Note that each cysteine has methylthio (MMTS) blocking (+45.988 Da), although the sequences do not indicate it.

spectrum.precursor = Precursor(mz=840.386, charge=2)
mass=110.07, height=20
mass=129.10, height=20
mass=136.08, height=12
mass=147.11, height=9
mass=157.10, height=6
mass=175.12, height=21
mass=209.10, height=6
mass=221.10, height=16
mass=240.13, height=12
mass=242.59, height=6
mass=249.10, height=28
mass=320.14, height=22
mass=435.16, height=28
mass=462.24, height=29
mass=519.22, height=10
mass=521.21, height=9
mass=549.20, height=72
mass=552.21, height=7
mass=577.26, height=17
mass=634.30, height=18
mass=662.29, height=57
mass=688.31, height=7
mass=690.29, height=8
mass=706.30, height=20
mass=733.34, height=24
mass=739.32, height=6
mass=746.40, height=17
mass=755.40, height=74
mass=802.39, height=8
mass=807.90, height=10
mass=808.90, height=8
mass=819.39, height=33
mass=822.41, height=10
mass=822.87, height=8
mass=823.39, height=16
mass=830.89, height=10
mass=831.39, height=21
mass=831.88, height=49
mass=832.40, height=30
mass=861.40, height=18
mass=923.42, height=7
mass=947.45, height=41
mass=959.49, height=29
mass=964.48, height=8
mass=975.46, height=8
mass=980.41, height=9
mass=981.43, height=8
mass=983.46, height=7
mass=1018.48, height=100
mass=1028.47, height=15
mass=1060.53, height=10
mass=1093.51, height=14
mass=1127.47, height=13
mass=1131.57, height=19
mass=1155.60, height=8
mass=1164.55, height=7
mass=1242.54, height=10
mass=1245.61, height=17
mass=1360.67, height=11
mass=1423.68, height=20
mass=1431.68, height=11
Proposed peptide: (-17.03)-QHADNIAQLEDTGER
ID confidence: confident
Theoretical neutral mass: 1678.7547 Da
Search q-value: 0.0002
Protein: Trim14 protein (Trim14, B2RYH2)
Measured neutral mass: 1678.757 Da
Ion assignments:
mz,ion
1018.48,y9
549.20,b5
662.29,b6
831.88,parent-NH3++
947.45,y8
819.39,y7
462.24,y4
249.10,b2
435.16,b4
320.14,b3
831.39,parent-H2O++
175.12,y1
110.07,immonium H
706.30,y6
1131.57,y10
861.40,b8
634.30,a6
577.26,y5
1245.61,y11
221.10,a2
1431.68,y13
521.21,a5
209.10,HA internal

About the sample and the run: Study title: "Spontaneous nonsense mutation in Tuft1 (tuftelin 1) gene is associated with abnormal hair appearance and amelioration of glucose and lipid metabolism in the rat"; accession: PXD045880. The sample derives from Rattus norvegicus. Recorded for this sample: strain: BXH6 recombinant inbred; material: liver; genotype: wild type. Enzyme used for proteolysis: trypsin. Instrument: Orbitrap Exploris 480; fragmentation: HCD.